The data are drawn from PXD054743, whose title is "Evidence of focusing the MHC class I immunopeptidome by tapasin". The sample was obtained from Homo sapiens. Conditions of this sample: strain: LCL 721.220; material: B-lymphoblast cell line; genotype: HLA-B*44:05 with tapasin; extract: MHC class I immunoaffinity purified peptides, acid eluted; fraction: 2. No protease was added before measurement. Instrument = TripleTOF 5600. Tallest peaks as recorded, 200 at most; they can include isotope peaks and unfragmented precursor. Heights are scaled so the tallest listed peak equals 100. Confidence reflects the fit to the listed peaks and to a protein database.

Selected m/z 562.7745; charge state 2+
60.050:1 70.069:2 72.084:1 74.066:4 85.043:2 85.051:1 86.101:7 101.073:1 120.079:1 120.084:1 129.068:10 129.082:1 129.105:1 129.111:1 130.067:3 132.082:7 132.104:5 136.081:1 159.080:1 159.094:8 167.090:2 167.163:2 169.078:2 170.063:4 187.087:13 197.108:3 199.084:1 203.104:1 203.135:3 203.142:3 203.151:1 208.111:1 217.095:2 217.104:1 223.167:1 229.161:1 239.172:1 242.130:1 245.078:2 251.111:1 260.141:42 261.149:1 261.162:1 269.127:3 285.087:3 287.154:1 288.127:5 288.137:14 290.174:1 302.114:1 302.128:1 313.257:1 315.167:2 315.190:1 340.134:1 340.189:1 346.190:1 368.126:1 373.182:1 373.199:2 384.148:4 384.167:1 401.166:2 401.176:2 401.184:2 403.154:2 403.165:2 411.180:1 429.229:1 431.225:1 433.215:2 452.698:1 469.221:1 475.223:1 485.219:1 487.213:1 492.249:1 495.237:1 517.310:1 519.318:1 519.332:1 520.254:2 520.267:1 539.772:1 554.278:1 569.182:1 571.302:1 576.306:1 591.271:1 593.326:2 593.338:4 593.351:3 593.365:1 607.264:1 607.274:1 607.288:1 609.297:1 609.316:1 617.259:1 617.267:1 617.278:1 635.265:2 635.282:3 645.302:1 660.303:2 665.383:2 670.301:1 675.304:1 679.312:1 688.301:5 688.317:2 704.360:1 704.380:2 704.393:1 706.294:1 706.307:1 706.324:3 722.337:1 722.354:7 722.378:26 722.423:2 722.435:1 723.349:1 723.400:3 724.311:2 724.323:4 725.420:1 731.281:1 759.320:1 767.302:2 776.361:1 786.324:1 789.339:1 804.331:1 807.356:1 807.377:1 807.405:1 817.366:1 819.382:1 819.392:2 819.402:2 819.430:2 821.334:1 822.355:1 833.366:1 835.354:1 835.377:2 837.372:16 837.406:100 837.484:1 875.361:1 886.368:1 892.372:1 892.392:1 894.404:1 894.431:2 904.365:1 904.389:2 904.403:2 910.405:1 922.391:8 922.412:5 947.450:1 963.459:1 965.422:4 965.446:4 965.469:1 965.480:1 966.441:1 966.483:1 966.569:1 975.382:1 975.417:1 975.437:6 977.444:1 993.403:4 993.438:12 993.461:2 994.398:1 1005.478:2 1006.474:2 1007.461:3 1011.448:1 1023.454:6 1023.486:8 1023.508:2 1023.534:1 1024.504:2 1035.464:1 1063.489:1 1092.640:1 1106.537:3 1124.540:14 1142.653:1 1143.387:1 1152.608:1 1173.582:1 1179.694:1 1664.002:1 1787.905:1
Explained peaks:
y1 +L: 132.104
y2 +A: 203.142
y3 +S: 290.174
y5 +RF: 593.338
y6 +E: 722.378
y7 +D: 837.406
y8 +W: 1023.486
b2 +TW: 288.137
b3 +D: 403.165
b5 +ER: 688.301
b6 +F: 835.377
b7 +S: 922.412
b8 +A: 993.438
y5-NH3: 576.306
y6-H2O: 704.380
y7-H2O: 819.402
y8-H2O: 1005.478
b5-H2O: 670.301
b6-H2O: 817.366
b7-H2O: 904.389
b7-H2O++: 452.698
b8-H2O: 975.437
a2: 260.141
a6: 807.377
a8: 965.446
precursor: 1124.540
int. DE: 245.078
int. WD: 302.114
int. DER: 401.176
int. ERFS: 520.254
imm. F: 120.079
imm. W: 159.094
a8 isotope: 966.441
y8-H2O isotope: 1006.474
Possible identities:
1) TWDERFSAL (99%)
Elemental formula: C51H73N13O16
Mass error: +4.1 ppm
Intensity explained: 50%
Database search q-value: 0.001
From protein: Spectrin beta chain, non-erythrocytic 1 (SPTBN1, Q01082)
Protein positions: 2068-2076
Neutral mass: 1123.534 Da
Order not fixed by the main ion series: none